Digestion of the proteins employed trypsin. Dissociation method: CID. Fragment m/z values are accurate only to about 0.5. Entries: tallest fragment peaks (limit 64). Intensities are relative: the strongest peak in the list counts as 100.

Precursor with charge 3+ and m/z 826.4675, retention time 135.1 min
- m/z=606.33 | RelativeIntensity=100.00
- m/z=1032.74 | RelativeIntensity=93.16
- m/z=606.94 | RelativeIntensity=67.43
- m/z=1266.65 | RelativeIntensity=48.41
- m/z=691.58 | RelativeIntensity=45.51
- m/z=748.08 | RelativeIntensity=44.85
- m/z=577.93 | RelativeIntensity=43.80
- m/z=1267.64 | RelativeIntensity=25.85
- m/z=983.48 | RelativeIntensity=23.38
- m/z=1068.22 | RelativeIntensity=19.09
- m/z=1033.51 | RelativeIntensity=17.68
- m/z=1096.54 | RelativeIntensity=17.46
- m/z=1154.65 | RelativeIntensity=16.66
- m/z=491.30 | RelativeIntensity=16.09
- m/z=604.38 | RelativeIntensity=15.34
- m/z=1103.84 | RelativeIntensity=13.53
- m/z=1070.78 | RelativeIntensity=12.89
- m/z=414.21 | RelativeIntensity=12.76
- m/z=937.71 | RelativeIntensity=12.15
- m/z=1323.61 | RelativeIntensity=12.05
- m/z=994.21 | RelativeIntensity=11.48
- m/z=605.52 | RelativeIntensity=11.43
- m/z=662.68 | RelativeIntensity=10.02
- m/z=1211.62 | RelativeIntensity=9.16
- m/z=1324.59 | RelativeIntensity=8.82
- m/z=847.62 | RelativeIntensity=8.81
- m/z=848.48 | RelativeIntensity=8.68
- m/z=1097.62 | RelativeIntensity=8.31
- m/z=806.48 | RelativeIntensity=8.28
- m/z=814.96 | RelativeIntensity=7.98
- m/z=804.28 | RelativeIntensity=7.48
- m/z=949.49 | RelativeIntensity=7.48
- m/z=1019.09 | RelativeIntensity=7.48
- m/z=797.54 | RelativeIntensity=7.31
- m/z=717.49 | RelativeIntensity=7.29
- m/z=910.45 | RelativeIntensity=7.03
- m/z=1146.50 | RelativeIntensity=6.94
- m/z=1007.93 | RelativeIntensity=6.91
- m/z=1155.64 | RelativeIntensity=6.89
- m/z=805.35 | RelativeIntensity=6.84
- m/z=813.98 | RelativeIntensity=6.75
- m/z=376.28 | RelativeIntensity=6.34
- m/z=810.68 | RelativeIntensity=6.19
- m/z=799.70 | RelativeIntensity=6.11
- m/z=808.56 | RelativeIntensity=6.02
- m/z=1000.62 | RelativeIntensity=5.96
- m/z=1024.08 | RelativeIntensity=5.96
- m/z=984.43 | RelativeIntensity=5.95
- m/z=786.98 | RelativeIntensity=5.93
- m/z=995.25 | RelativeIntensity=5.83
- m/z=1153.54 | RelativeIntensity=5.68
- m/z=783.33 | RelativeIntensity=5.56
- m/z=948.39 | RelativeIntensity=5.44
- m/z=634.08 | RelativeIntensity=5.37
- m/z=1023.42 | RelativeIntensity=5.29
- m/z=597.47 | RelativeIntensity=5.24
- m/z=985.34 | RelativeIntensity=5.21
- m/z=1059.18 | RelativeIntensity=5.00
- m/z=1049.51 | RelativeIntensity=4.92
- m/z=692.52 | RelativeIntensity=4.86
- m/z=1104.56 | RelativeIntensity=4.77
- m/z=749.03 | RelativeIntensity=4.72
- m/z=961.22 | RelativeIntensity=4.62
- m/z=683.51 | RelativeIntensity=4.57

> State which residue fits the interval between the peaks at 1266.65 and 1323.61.
Peak-to-peak difference 56.96; matches glycine (G), residue mass 57.02.

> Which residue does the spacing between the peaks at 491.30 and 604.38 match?
The gap comes to 113.08. The residue that fits is leucine or isoleucine (L/I), residue mass 113.08.

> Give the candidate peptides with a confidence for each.
TQIAPGSQTVLGIGPGPADLIDK[TMT6plex]
Confidence in the match: 0.99

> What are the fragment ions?
y(1) 376.28
y(2) 491.30
y(3) 604.38
y(4) 717.49
y(7) 1000.62
y(9) 1154.65
y(10) 1211.62
y(10)(2+) 606.33
y(12)(2+) 691.58
y(13)(2+) 748.08
y(14)(2+) 797.54
y(19)(2+) 1032.74
y(20)(2+) 1068.22
b(4) 414.21
b(8) 783.33
b(10) 983.48
b(11) 1096.54
b(12) 1153.54
b(13) 1266.65
b(14) 1323.61
b(20)(2+) 937.71
b(21)(2+) 994.21
b(14)(2+) or y(11)(2+) 662.68
b(10) iso1 984.43
b(11) iso1 1097.62
y(9) iso1 1155.64
b(13) iso1 1267.64
b(14) iso1 1324.59

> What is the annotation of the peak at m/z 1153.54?
The signal at m/z 1153.54 is annotated b(12): the first 12 residues (TQIAPGSQTVLG), charge 1+.

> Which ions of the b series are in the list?
b4, b8, b10, b11, b12, b13, b14, b20 and b21.